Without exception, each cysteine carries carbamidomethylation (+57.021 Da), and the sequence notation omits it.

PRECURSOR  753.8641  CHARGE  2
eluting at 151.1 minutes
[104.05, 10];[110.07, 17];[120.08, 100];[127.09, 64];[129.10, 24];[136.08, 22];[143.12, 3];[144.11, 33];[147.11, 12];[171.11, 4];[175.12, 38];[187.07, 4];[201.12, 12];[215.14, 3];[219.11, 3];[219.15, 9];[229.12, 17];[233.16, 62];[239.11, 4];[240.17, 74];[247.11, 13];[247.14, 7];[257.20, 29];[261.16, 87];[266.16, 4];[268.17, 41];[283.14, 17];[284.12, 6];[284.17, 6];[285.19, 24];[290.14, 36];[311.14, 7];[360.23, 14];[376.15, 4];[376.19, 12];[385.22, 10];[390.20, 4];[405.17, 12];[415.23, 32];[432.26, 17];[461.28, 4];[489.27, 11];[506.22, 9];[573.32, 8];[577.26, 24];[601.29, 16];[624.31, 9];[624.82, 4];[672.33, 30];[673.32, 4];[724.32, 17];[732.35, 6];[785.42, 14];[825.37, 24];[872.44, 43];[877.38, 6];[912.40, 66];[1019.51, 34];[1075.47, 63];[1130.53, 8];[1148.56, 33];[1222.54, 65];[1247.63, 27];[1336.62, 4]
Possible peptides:
1. (+43.01)-KLFYSTFATDDR (prob. 0.99)
Modifications: carbamylation on the N-terminus
Share of listed intensity explained: 48%
Bond coverage: 10 of 11
Protein match: Enoyl-CoA hydratase, mitochondrial (ECHS1, P30084)
Order taken from the database: K1-L2
Annotation:
[104.05, 10] none;[110.07, 17] none;[120.08, 100] immonium F;[127.09, 64] none;[129.10, 24] none;[136.08, 22] immonium Y;[143.12, 3] none;[144.11, 33] a1;[147.11, 12] none;[171.11, 4] none;[175.12, 38] y1;[187.07, 4] none;[201.12, 12] none;[215.14, 3] none;[219.11, 3] FA internal;[219.15, 9] none;[229.12, 17] none;[233.16, 62] none;[239.11, 4] none;[240.17, 74] none;[247.11, 13] none;[247.14, 7] none;[257.20, 29] a2;[261.16, 87] none;[266.16, 4] none;[268.17, 41] b2-NH3;[283.14, 17] FY-CO internal;[284.12, 6] none;[284.17, 6] none;[285.19, 24] b2;[290.14, 36] y2;[311.14, 7] FY internal;[360.23, 14] none;[376.15, 4] none;[376.19, 12] none;[385.22, 10] none;[390.20, 4] none;[405.17, 12] y3;[415.23, 32] b3-NH3;[432.26, 17] b3;[461.28, 4] none;[489.27, 11] none;[506.22, 9] y4;[573.32, 8] none;[577.26, 24] y5;[601.29, 16] none;[624.31, 9] none;[624.82, 4] none;[672.33, 30] none;[673.32, 4] none;[724.32, 17] y6;[732.35, 6] none;[785.42, 14] none;[825.37, 24] y7;[872.44, 43] none;[877.38, 6] none;[912.40, 66] y8;[1019.51, 34] none;[1075.47, 63] y9;[1130.53, 8] none;[1148.56, 33] none;[1222.54, 65] y10;[1247.63, 27] none;[1336.62, 4] none
Probably mixed in: IFVEFSIASETHK/2 at m/z 754.39, with 147.11 = y1 | 261.16 = b2 | 284.17 = y2 | 360.23 = b3 | 385.22 = y3 | 489.27 = b4 | 601.29 = y5 | 672.33 = y6 | 785.42 = y7 | 872.44 = y8 | 1019.51 = y9 | 1148.56 = y10 | 1247.63 = y11

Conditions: Sample from Homo sapiens. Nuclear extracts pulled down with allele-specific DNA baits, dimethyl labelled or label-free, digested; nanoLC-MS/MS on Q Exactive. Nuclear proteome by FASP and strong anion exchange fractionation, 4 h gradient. Conditions of this sample: strain: LoVo. Cleaved with trypsin. The peptide ions were fragmented by HCD.